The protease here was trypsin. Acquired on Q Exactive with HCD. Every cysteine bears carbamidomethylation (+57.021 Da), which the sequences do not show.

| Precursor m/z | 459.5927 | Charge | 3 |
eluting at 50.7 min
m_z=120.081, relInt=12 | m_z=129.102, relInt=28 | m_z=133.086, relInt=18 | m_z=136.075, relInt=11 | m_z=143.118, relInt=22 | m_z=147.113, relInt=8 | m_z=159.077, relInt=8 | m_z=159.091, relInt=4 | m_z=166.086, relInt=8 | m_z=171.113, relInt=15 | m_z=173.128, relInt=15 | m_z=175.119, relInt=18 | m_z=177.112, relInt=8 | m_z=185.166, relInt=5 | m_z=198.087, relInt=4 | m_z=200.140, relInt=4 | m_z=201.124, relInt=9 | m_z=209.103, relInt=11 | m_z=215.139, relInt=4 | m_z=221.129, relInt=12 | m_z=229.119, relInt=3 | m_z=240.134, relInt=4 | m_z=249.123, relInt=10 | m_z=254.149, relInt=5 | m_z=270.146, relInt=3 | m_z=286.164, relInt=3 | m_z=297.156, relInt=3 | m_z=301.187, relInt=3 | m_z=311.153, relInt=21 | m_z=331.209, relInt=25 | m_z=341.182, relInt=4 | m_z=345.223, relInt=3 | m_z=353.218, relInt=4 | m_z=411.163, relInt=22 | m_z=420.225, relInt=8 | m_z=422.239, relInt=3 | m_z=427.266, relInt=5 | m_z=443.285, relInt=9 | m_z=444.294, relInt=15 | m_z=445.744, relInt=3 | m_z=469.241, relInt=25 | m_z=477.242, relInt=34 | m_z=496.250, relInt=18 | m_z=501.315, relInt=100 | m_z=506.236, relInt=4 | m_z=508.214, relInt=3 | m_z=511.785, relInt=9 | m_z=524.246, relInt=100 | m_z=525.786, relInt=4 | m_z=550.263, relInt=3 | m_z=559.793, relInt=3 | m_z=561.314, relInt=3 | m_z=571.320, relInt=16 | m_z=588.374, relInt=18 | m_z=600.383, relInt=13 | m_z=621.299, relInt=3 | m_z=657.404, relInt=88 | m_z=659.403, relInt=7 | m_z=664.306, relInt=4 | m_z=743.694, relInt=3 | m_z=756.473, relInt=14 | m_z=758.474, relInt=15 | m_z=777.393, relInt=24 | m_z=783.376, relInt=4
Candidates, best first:
1) AHSDIPVGVGLGVR, probability 0.99
PTMs: none
Formula: C60H101N19O18
Monoisotopic mass: 1375.7572 Da
Precursor error: -0.7 ppm
Share of listed intensity explained: 60%
Order not shown by the fragments: A1-H2, S3-D4, G12-V13
Ion assignments: 143.118 (int GL-CO); 171.113 (int GL); 175.119 (y1+); 201.124 (int DI-CO); 209.103 (b2+); 229.119 (int DI); 254.149 (int PVG); 311.153 (b6++); 331.209 (y3+); 353.218 (int PVGV); 411.163 (b4+); 427.266 (y9++); 444.294 (y4+); 496.250 (a5+); 501.315 (y5+); 506.236 (b5-H2O+); 524.246 (b5+); 600.383 (y6+); 621.299 (b6+); 657.404 (y7+); 756.473 (y8+); 777.393 (b8+)